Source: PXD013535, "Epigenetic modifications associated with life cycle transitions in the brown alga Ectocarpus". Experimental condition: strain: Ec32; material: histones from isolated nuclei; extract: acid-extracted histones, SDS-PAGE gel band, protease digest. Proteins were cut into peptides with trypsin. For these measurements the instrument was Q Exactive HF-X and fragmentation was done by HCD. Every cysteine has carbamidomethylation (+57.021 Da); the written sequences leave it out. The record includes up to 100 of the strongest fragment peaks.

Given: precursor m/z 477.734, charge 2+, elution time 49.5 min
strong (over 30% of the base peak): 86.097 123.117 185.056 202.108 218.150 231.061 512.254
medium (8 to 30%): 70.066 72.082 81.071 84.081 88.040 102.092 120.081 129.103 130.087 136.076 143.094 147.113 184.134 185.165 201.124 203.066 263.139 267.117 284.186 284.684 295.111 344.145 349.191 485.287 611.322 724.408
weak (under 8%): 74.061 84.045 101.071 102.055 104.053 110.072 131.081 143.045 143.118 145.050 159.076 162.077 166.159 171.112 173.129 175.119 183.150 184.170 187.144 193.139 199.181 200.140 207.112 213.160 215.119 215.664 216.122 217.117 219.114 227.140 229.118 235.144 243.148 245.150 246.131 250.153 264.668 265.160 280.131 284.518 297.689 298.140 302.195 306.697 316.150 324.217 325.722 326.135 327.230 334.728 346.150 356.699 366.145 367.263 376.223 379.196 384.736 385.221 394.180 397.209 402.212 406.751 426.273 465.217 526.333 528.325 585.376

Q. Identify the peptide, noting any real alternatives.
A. DDLVYMAK, probability 0.99

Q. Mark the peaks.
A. y1 147.113; y2 218.150; y3 349.191; y4 512.254; y5 611.322; y6 724.408; b2 231.061; b3 344.145; y1-H2O 129.103; y1-NH3 130.087; y2-H2O 200.140; y2-NH3 201.124; b3-H2O 326.135; a1 88.040; a2 203.066; a3 316.150; int LV-CO 185.165; int LV 213.160; int DL 229.118; int VY-CO 235.144; int VY 263.139; int YM-CO 267.117; int YM 295.111; int YMA 366.145; int LVY 376.223; int VYM 394.180; int VYMA 465.217; V immonium 72.082; K-NH3 immonium 84.081; L/I immonium 86.097; M immonium 104.053; Y immonium 136.076